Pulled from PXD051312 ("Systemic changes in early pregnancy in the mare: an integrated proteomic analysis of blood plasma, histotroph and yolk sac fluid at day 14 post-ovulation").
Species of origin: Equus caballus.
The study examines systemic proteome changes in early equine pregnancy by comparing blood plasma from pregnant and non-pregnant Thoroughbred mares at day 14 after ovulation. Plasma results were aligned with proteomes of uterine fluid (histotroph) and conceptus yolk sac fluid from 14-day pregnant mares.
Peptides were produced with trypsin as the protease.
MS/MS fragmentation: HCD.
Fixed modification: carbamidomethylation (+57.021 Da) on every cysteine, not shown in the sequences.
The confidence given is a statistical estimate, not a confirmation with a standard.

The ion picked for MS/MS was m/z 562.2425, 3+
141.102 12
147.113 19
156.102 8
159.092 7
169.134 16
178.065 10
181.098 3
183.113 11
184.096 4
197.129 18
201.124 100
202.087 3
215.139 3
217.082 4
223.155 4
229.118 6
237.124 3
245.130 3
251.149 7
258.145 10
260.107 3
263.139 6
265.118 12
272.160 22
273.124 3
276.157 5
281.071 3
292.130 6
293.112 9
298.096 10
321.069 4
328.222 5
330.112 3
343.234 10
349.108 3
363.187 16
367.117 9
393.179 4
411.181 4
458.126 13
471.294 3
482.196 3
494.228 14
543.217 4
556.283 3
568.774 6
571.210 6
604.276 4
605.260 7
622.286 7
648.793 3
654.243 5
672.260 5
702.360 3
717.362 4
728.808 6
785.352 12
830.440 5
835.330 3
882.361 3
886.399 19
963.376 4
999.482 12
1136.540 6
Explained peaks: 147.113: y1 | 276.157: y2 | 363.187: y3 | 494.228: y4 | 622.286: y5 | 785.352: y6 | 393.179: y6^2+ | 886.399: y7 | 999.482: y8 | 1136.540: y9 | 568.774: y9^2+ | 648.793: y10^2+ | 728.808: y11^2+ | 229.118: b2 | 258.145: y2-H2O | 604.276: y5-H2O | 605.260: y5-NH3 | 882.361: b7-H2O | 201.124: a2 | 197.129: LT-H2O internal | 215.139: LT internal | 217.082: SE internal | 223.155: HL-CO internal | 237.124: TY-CO internal | 251.149: HL internal | 260.107: QM internal | 265.118: TY internal | 292.130: YQ internal | 298.096: CH internal | 321.069: CC internal | 411.181: CHL internal | 458.126: CCH internal | 571.210: LCCH internal
Proposed sequence: DLCCHLTYQMSEK
ID confidence: secure, 99%
Monoisotopic mass: 1683.7055 Da; Precursor mass error: +0.1 ppm; Source protein: CN hydrolase domain-containing protein (A0A9L0RVT4); Residues: 365-377; Species: Equus caballus; Observed mass: 1683.706 Da